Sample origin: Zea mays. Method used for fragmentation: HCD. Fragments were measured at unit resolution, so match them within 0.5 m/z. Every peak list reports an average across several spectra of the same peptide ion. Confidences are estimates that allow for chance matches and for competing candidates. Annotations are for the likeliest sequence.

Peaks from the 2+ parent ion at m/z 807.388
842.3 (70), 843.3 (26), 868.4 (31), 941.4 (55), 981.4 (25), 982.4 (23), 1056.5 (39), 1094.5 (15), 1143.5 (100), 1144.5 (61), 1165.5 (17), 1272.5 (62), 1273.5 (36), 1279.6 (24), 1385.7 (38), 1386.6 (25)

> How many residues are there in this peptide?
Residue count: 13.

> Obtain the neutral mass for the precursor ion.
1612.761 Da [(m/z − 1.00728) × 2].

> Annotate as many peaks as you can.
842.3 = y6; 941.4 = y7; 1056.5 = y8; 1143.5 = y9; 1272.5 = y10; 1385.7 = y11; 843.3 = y6 isotope; 1144.5 = y9 isotope; 1273.5 = y10 isotope; 1386.6 = y11 isotope

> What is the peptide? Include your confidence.
EVLESDVYEVFER
P(correct): 99%

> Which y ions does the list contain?
y6, y7, y8, y9, y10 and y11.

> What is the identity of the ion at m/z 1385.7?
The signal at m/z 1385.7 corresponds to y11, namely the last 11 residues (LESDVYEVFER), charge 1+.

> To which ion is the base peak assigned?
The ion y9 accounts for m/z 1143.5: the last 9 residues (SDVYEVFER), charge 1+.